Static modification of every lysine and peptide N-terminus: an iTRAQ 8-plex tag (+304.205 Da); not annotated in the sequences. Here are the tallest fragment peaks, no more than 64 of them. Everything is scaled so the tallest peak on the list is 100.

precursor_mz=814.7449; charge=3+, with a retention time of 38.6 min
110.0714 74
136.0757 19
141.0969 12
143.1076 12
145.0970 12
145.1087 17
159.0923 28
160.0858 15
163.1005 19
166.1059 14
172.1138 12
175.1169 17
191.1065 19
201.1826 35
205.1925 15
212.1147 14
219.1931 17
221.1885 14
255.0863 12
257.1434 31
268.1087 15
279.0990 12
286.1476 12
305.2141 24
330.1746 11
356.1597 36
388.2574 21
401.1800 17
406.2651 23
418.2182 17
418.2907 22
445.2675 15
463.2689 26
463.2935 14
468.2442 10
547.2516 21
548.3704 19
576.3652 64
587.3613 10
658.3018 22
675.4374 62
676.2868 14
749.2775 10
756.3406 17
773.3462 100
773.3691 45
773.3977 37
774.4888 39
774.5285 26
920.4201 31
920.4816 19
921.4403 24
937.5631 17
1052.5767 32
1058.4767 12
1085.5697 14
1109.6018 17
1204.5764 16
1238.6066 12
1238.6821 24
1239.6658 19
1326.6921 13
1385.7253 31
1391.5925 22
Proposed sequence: TGIVVYDGEFHFPEEWGR
Chance of being right: 90%
Modifications: only the fixed ones; Calculated mass: 2441.1959 Da; Precursor mass error: +7.0 ppm; Explained intensity: 45%; Bonds covered: 14 of 17; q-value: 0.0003; Precursor neutral mass: 2441.213 Da; Order taken from the database: G2-I3, P13-E14, W16-G17
Interpreted peaks: 175.1169 (y1 +R); 418.2182 (y3 +WG); 547.2516 (y4 +E); 773.3691 (y6 +PE); 920.4201 (y7 +F); 1204.5764 (y9 +FH); 406.2651 (b1 +T); 576.3652 (b3 +GI); 675.4374 (b4 +V); 774.4888 (b5 +V); 937.5631 (b6 +Y); 1052.5767 (b7 +D); 1109.6018 (b8 +G); 1385.7253 (b10 +EF); 658.3018 (y5-H2O); 756.3406 (y6-NH3); 445.2675 (b2-H2O); 548.3704 (a3); 279.0990 (internal-YD); 110.0714 (imm H); 136.0757 (imm Y); 159.0923 (imm W); 305.2141 (whole tag)

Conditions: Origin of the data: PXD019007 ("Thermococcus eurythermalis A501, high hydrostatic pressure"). This sample is of Thermococcus eurythermalis origin. Conditions of this sample: strain: A501; material: cells; medium: Thermococcales rich medium; genome: CP008887-CP008888. The enzyme used for digestion was trypsin. Mass spectrometer: TripleTOF 5600.